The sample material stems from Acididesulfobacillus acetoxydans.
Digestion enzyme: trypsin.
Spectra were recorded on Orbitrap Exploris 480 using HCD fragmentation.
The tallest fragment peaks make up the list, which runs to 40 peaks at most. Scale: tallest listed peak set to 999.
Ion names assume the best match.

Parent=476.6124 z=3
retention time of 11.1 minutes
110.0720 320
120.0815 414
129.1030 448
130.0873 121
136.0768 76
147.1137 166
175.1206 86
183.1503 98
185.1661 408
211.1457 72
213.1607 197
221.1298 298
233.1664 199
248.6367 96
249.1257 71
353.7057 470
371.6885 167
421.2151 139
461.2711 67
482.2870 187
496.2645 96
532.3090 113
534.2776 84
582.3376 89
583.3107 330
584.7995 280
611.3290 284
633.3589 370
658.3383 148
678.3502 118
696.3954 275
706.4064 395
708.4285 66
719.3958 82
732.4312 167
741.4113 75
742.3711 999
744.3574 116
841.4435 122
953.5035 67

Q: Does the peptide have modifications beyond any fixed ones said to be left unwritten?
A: No reportable modification.

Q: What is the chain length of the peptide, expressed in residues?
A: Residues: 13.

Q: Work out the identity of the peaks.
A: y1-H2O = 129.1030, y6 = 633.3589, b5 = 583.3107, b6 = 696.3954, y7 = 732.4312, y1 = 147.1137, y1-NH3 = 130.0873, y5 = 532.3090, y4 = 461.2711

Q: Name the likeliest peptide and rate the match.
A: KEDPLLVTADKAK
Estimated probability: 99%

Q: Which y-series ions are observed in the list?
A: y1, y4, y5, y6 and y7.

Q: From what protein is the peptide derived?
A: ATP-dependent Clp protease ATP-binding subunit ClpX (clpX, A0A8S0WKL2), residues 401 to 413.

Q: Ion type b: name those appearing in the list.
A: b5 and b6.